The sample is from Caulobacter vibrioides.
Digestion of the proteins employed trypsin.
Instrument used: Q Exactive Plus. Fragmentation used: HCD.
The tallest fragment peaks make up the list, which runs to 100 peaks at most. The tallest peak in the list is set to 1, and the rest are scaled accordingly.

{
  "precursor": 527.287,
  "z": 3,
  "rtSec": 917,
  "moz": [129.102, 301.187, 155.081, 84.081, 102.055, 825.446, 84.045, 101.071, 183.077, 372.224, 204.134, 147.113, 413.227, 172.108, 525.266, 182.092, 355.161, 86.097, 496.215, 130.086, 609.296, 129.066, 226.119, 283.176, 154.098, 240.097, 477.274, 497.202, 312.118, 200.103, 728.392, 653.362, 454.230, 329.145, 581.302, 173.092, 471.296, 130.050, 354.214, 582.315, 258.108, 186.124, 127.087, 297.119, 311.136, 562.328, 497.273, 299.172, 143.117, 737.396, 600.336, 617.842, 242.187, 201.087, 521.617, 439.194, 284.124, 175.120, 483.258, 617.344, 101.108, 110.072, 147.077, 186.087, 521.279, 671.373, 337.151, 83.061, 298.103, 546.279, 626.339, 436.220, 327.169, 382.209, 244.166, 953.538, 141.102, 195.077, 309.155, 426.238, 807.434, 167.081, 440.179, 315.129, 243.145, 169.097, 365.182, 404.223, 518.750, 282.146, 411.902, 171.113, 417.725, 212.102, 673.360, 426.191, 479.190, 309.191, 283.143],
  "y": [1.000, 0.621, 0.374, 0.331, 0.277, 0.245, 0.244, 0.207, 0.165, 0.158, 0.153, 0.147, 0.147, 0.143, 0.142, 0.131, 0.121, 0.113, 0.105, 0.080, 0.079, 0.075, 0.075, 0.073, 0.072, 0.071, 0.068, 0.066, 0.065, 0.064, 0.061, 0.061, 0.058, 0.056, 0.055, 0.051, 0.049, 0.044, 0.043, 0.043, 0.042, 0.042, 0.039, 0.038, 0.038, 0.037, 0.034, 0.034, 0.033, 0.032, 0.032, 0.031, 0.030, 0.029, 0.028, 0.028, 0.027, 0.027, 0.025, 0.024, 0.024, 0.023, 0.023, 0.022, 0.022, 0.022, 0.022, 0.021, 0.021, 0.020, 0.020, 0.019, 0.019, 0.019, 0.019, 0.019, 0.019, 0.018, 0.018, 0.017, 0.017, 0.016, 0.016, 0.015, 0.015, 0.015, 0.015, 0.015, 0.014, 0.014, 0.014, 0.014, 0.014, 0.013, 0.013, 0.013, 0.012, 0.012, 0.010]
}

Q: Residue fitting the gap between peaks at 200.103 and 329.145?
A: The gap amounts to 129.042; the matching residue is glutamate (E) at residue mass 129.043.

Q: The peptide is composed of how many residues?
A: Length: 16 residues.

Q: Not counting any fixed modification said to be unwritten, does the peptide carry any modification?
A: Nope.

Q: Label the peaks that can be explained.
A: y1 +K (147.113); y2 +G (204.134); y3 +P (301.187); y4 +A (372.224); y5 +V (471.296); y6 +E (600.336); y7 +A (671.373); y8 +G (728.392); y9 +P (825.446); y9(2+) (413.227); y10 +K (953.538); y10(2+) (477.274); y12(2+) +GL (562.328); b2 +QA (200.103); b3 +E (329.145); y1-18 (129.102); y1-17 (130.086); y2-18 (186.124); y3-18 (283.176); y4-18 (354.214); y7-18 (653.362); y9-18 (807.434); y9-18(2+) (404.223); y13-17(2+) (617.842); b2-18 (182.092); b2-17 (183.077); b3-18 (311.136); b3-17 (312.118); b4-18 (439.194); b4-17 (440.179); b5-18 (496.215); b5-17 (497.202); b6-18 (609.296); b7-18 (737.396); b8-18(2+) (417.725); b11-18(2+) (546.279); a1 (101.071); a2 (172.108); p-18(3+) (521.279); int PG-28 (127.087); int GA (129.066); int AP-28 (141.102); int GL-28 (143.117); int PG (155.081); int AP (169.097); int GL (171.113); int AE-28 (173.092); int QG (186.087); int AE (201.087); int PGA (226.119); int EQ-18 (240.097); int LK (242.187); int EQ (258.108); int EQG-18 (297.119); int QGL (299.172); int EQG (315.129); int PGAE (355.161); int PGAEV (454.230); int PGAEVA (525.266); imm(E-18) (84.045); imm(K-17) (84.081); imm(L/I) (86.097); imm(K) (101.108); imm(E) (102.055); p-18(3+) 13C (521.617)

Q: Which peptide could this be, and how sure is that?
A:
#1 QAEQGLKPGAEVAPGK (99%)

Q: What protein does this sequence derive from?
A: Uncharacterized protein (CCNA_03970, A0A0H3IWJ9), residues 30 to 45.

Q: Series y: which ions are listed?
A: y1, y2, y3, y4, y5, y6, y7, y8, y9, y10 and y12.

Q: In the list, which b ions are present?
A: b2 and b3.

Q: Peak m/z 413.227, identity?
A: Identity of m/z 413.227: y9(2+) - the last 9 residues (PGAEVAPGK), charge 2+.